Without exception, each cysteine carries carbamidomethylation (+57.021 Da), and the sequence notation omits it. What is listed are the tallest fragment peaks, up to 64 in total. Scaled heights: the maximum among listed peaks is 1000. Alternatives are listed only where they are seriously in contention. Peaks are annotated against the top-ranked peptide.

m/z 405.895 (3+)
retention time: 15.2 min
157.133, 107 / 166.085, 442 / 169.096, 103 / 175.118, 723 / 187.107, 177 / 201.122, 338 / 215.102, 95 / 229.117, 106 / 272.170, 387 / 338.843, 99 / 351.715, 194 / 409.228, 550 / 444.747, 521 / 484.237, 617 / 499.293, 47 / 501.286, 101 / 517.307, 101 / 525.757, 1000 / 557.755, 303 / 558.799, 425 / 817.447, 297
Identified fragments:
y1 +R 175.118
y4 +KVD 517.307
y6^2 +GK 351.715
y7 +N(deam) 817.447
y7^2 409.228
y8^2 +A 444.747
y9^2 +L 501.286
y10^2 +D 558.799
b2 +VD 215.102
y4-H2O 499.293
a2 187.107
internal-DL-CO 201.122
internal-DL 229.117
Best candidate: VDLAN(deam)GKKVDR, probability 0.99
Mods: deamidation on N5
Elemental formula: C51H90N16O18
Bond coverage: 7 of 10
Measured neutral mass: 1214.663 Da
Order not fixed by the main ion series: G6-K7, K8-D10

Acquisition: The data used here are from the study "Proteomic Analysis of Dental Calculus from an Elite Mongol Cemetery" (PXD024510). Enzyme: trypsin. Instrument = Q Exactive.